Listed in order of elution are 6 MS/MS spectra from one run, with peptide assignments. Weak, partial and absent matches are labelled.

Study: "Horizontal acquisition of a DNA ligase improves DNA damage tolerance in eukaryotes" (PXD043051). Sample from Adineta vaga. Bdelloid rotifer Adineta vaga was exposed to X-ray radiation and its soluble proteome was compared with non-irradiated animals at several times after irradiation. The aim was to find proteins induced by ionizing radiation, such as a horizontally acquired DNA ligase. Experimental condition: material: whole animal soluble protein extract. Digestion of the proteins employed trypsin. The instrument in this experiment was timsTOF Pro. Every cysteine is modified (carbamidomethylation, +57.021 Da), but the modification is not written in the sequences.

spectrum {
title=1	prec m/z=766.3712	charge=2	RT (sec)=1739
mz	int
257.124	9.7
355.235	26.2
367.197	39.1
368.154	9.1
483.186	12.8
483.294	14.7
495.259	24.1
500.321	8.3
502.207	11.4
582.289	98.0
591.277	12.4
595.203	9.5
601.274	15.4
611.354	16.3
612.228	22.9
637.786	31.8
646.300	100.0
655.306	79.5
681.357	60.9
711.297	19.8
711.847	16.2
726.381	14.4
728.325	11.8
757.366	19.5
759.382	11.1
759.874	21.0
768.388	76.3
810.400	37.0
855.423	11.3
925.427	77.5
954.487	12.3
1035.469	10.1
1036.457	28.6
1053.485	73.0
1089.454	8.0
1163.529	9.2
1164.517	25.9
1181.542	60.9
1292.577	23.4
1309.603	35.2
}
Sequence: HSNYVLENNWQK (45%)
Annotation: b4 (502.207); b5 (601.274); prec-H2O++ (757.366); b9-H2O (1053.485)

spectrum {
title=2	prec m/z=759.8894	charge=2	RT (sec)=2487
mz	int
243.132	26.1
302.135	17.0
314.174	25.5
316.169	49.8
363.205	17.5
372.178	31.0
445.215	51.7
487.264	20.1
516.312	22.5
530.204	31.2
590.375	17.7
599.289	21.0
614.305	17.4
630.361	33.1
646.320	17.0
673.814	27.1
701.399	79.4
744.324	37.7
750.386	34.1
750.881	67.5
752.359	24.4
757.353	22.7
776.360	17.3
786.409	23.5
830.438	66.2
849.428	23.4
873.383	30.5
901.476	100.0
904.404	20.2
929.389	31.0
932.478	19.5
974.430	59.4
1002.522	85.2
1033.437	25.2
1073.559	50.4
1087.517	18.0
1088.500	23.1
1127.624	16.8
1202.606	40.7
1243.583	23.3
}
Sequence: no reliable match
Several fragments fit a peptide of similar m/z: IEELEEEVENER (2+, m/z 759.35): b2 (243.132); b3 (372.178); b5 (614.305); y5 (646.320); y7 (904.404); y8 (1033.437)

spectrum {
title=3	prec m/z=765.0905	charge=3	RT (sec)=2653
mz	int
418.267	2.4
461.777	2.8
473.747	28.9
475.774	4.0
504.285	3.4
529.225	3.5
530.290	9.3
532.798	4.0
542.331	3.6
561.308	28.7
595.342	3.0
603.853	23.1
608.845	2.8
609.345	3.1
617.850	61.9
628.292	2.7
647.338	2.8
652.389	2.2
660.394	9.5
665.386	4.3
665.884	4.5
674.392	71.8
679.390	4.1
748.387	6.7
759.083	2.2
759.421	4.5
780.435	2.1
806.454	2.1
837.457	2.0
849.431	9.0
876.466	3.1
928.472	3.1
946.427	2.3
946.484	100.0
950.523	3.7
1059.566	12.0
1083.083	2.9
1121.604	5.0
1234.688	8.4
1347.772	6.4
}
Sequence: none found

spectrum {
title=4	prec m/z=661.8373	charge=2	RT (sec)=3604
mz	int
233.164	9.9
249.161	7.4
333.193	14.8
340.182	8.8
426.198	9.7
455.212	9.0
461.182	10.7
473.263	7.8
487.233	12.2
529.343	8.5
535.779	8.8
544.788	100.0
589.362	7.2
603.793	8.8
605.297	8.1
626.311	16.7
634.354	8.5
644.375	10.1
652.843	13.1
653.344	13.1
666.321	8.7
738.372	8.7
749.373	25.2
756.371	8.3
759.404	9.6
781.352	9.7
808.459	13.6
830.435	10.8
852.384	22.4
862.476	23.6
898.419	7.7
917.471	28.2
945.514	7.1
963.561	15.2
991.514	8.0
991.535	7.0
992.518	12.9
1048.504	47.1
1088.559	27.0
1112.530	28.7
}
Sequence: no peptide assigned
Several fragments fit a peptide of similar m/z: YIMSADDLLQR (2+, m/z 662.83): y4 (529.343); y5 (644.375); y6 (759.404); y7 (830.435); y8 (917.471); y9 (1048.504)

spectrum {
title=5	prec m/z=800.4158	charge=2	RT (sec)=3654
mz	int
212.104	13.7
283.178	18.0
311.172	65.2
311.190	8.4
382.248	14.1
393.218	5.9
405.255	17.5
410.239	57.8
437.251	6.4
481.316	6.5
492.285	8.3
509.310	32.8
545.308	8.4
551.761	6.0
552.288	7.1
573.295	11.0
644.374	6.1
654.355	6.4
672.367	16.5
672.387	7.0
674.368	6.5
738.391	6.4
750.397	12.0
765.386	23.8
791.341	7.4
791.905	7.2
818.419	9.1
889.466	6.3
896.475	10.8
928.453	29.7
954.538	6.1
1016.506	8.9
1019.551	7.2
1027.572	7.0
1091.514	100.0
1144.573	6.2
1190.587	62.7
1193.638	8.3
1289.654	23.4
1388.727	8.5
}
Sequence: no reliable match

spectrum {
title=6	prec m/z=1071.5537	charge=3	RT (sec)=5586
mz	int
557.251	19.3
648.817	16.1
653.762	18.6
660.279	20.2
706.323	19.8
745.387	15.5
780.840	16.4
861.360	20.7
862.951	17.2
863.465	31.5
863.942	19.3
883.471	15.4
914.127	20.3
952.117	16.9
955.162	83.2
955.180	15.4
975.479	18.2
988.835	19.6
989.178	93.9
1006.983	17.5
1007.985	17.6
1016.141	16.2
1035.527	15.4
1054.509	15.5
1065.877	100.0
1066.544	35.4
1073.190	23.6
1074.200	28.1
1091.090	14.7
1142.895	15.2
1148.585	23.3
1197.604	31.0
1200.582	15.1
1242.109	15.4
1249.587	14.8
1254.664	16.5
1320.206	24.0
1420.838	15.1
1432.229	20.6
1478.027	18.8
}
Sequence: unassigned